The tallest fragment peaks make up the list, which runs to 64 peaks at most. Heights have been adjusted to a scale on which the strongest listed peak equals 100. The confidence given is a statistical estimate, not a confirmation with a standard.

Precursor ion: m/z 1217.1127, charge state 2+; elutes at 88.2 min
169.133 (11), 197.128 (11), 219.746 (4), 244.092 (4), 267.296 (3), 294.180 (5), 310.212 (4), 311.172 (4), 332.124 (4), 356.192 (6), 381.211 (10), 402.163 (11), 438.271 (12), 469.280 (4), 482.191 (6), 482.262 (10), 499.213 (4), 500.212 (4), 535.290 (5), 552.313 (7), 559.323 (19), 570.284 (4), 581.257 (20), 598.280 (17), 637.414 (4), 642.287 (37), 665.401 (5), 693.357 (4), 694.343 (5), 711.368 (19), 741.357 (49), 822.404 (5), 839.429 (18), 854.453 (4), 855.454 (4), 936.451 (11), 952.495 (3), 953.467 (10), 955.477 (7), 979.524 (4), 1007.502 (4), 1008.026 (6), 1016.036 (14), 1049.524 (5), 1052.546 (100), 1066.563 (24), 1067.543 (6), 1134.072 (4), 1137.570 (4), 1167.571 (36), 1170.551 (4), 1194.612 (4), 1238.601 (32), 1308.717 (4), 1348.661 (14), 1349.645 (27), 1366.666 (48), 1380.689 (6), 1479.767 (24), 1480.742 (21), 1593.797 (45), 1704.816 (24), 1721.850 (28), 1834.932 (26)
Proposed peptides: {"ASENPVLQNIQADPTIVC(cam)TSFK selected as M+1": "90%"}
PTMs: carbamidomethylation on C18
Molecular formula: C105H170N28O36S
Matched intensity: 90%
Source protein: Peptidylprolyl isomerase domain and WD repeat-containing protein 1 (PPWD1, Q96BP3)
Location: 423-444
Species: Homo sapiens
Assignments: 169.13 -> internal-PV-28 | 197.13 -> internal-PV | 244.09 -> internal-EN | 294.18 -> y2 | 310.21 -> internal-PVL | 311.17 -> internal-NPV | 356.19 -> internal-LQN | 381.21 -> y3 | 402.16 -> b4 | 438.27 -> internal-PVLQ | 469.28 -> internal-LQNI | 482.19 -> b5-17 | 482.26 -> y4 | 499.21 -> b5 | 500.21 -> b5 M+1 | 552.31 -> internal-PVLQN | 570.28 -> a6 | 581.26 -> b6-17 | 598.28 -> b6 | 642.29 -> y5 | 665.40 -> internal-PVLQNI | 693.36 -> b7-18 | 694.34 -> b7-17 | 711.37 -> b7 | 741.36 -> y6 | 822.40 -> b8-17 | 839.43 -> b8 | 854.45 -> y7 | 855.45 -> y7 M+1 | 936.45 -> b9-17 | 953.47 -> b9 | 955.48 -> y8 | 1007.50 -> y18-17^2 | 1016.04 -> y18^2 | 1049.52 -> b10-17 | 1052.55 -> y9 | 1066.56 -> b10 | 1137.57 -> y20^2 | 1167.57 -> y10 | 1194.61 -> b11 | 1238.60 -> y11 | 1348.66 -> y12-18 | 1349.65 -> y12-17 | 1366.67 -> y12 | 1380.69 -> b13 | 1479.77 -> y13 | 1593.80 -> y14 | 1704.82 -> y15-17 | 1721.85 -> y15 | 1834.93 -> y16

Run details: The sample analysed here came from Homo sapiens. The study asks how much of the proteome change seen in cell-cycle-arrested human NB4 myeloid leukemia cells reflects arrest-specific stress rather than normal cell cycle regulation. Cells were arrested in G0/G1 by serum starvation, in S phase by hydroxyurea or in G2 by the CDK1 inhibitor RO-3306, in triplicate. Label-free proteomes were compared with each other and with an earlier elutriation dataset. Recorded for this sample: strain: NB4; material: cells; medium: RPMI-1640; method: label-free nanoLC-MS/MS, Q Exactive, Top10 HCD. The sample was digested using trypsin. Spectra were acquired by HCD fragmentation.